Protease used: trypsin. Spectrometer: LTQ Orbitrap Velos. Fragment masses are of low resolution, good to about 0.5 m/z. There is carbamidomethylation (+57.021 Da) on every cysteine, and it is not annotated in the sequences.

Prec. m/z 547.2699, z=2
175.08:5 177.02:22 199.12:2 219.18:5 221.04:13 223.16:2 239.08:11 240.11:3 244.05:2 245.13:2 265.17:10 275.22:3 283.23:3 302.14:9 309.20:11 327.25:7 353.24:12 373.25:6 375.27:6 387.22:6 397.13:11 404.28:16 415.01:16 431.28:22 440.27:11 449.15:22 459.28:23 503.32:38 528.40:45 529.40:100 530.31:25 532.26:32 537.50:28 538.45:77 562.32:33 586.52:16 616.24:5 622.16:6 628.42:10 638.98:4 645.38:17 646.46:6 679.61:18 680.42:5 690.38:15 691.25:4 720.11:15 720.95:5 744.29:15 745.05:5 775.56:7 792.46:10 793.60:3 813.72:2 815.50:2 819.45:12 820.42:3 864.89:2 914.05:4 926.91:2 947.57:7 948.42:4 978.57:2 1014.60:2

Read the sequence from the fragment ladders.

For the precursor at m/z 547.2699 in charge state 2+, the neutral mass is 1092.525 Da.

The y series goes from the C-terminus, and its starting value is water plus a proton (19.018):
y2 275.22: +256.20 = a mass that would fit K/Q + K/Q
y3 404.28: +129.06 = E
y4 532.26: +127.98 = K/Q
y5 645.38: +113.12 = L/I
y6 792.46: +147.08 = F
Last y -> MH+ (whole peptide): 301.07 = perhaps D + W (order unknown)

b-ion series, N-terminus onward, starting at 1.007 (a proton):
b2 302.14: +301.13 = perhaps D + W (order unknown)
b3 449.15: +147.01 = F
b4 562.32: +113.17 = L/I
b5 690.38: +128.06 = K/Q
b6 819.45: +129.07 = E
b7 947.57: +128.12 = K/Q
MH+ less water exceeds the last b ion by 127.95, corresponding to K/Q

Result: [gap 301.13]FL(K/Q)E(K/Q)(K/Q), incomplete where a mass is shown. L stands for leucine or isoleucine, which have the same mass.

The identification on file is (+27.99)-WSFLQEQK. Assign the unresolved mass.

The gap of 301.13 is (+27.99)-WS, calculated 301.106.
Total: 1092.524 Da calculated, 1092.525 Da from the precursor.

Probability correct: 90%
Assigned peaks: y2+ (275.22), b2+ (302.14), y3-NH3+ (387.22), y3+ (404.28), b3-H2O+ or y7-H2O++ (431.28), y7++ (440.27), b3+ (449.15), y4+ (532.26), p-H2O++ (538.45), b4+ (562.32), y5-NH3+ (628.42), y5+ (645.38), y5+ isotope (646.46), b5+ (690.38), b5+ isotope (691.25), y6+ (792.46), y6+ isotope (793.60), b6+ (819.45), b6+ isotope (820.42), b7+ (947.57), b7+ isotope (948.42)